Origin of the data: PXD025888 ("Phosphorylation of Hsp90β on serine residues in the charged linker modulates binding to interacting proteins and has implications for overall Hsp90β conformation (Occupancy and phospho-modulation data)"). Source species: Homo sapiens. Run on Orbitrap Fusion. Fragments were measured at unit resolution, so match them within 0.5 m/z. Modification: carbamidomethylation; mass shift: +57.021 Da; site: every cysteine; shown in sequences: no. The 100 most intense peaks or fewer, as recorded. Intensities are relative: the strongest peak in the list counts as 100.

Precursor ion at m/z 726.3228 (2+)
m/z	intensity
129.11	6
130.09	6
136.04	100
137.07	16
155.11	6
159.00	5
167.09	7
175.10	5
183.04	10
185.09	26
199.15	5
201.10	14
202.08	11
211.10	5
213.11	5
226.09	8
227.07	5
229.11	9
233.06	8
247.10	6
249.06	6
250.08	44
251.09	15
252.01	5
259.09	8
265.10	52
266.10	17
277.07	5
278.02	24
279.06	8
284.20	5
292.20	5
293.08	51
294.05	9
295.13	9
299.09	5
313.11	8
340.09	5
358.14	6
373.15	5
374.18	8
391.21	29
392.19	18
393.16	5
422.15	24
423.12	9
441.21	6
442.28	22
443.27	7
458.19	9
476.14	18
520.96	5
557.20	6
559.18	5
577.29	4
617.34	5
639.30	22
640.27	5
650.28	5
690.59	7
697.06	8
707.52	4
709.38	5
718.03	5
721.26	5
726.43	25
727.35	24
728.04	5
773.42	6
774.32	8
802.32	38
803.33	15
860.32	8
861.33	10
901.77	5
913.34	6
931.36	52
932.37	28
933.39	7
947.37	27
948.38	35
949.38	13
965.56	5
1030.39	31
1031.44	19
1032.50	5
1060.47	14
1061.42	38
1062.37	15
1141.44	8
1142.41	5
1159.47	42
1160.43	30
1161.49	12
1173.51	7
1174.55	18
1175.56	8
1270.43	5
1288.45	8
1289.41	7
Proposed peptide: YEEVEYYYQR(+10) (confidence 0.99)
Formula: C61[13C]6H88N10[15N]4O22 | Precursor error: +2.1 ppm | Bonds covered: 9 of 9 | Species: Homo sapiens | Precursor neutral mass: 1450.631 Da | Order not shown by the fragments: none
Peak identities:
a2	265.10
y6	931.36
b2	293.08
y8	1159.47
y5	802.32
a7	948.38
y7	1030.39
y8 13C	1160.43
y6 13C	932.37
y1	185.09
b3	422.15
y4	639.30
y7 13C	1031.44
y3	476.14
y5 13C	803.33
b3 13C	423.12
y3-H2O	458.19
y9	1288.45
y2	313.11
y8-H2O	1141.44
y1-H2O	167.09
y9 13C	1289.41
y6-H2O	913.34
b5	650.28
y4 13C	640.27
y9-H2O	1270.43